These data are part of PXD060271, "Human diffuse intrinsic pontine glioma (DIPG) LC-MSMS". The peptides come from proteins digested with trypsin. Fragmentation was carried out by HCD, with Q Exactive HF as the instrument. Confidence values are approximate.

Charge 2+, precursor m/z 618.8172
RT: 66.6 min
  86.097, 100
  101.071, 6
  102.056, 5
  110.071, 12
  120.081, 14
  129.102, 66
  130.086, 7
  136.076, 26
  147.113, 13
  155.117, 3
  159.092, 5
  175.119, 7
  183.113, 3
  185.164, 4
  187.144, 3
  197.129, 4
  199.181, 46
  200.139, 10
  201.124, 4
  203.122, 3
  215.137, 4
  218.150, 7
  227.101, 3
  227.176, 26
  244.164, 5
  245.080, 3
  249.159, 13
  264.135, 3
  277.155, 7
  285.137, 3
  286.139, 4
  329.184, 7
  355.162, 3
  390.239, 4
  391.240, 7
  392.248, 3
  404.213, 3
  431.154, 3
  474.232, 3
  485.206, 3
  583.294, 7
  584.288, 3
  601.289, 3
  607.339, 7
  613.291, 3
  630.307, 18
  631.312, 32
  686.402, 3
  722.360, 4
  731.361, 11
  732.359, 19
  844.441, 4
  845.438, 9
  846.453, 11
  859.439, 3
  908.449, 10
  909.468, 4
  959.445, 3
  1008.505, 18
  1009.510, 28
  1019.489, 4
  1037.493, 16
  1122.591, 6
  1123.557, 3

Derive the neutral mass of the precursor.
1235.620 Da. Working: subtract the proton mass 1.00728 from the m/z, then multiply by 2.

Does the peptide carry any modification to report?
No, there is none to report.

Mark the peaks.
y1 +K (147.113); y2 +A (218.150); y5 +EFL (607.339); y6 +D (722.360); y7 +W (908.449); y8 +E (1037.493); y9(2+) +K (583.294); b2 +AK (200.139); b3 +E (329.184); b8 (1019.489); y1-18 (129.102); y1-17 (130.086); y2-17 (201.124); b2-17 (183.113); internal EWD (431.154); imm. L/I (86.097); imm. E (102.056); imm. F (120.081); imm. W (159.092)

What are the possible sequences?
AKEWDEFLAK - confident, 99%

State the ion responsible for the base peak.
It is imm. L/I at m/z 86.097: the immonium ion of leucine or isoleucine.

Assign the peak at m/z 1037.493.
The ion y8 accounts for m/z 1037.493: the last 8 residues (EWDEFLAK), charge 1+.

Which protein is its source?
Chromatin assembly factor 1 subunit A (CHAF1A, Q13111), residues 665 to 674.

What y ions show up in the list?
y1, y2, y5, y6, y7, y8 and y9.